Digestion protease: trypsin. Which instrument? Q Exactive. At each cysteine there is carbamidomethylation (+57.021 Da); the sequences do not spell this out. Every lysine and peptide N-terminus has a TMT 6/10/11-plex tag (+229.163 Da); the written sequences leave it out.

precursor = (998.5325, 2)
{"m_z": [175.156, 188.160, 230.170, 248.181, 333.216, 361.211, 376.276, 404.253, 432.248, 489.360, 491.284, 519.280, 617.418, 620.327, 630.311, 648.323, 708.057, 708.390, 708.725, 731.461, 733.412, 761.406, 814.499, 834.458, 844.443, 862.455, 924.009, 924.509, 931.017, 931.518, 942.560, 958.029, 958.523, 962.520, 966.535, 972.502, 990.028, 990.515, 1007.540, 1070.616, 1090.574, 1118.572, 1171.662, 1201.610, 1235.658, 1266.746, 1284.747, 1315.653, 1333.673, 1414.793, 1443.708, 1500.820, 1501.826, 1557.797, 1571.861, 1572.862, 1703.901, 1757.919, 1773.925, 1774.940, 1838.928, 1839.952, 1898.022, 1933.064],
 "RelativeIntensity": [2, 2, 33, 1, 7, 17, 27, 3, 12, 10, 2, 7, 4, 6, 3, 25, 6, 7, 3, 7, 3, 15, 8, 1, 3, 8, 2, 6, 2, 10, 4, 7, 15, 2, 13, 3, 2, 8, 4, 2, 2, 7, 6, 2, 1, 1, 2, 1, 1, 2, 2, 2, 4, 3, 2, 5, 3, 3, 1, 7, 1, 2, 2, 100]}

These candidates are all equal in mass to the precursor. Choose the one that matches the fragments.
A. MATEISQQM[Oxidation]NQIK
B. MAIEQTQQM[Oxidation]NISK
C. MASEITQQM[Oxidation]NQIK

C

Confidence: confident
What each peak is: y1 376.276 | y2 489.360 | y3 617.418 | y4 731.461 | y8 1235.658 | b1 361.211 | b2 432.248 | b3 519.280 | b4 648.323 | b5 761.406 | b6 862.455 | b7 990.515 | b8 1118.572 | y5-CH4SO 814.499 | y6-CH4SO 942.560 | y7-CH4SO 1070.616 | y8-CH4SO 1171.662 | y9-CH4SO 1284.747 | y11-CH4SO 1500.820 | y12-CH4SO 1571.861 | b4-H2O 630.311 | b6-H2O 844.443 | b7-H2O 972.502 | b9-CH4SO 1201.610 | b10-CH4SO 1315.653 | b11-CH4SO 1443.708 | a1 333.216 | a2 404.253 | a3 491.284 | a4 620.327 | a5 733.412 | a6 834.458 | a7 962.520 | a8 1090.574 | parent-CH4SO 2+ 966.535 | parent-NH3 2+ 990.028 | intact tag 230.170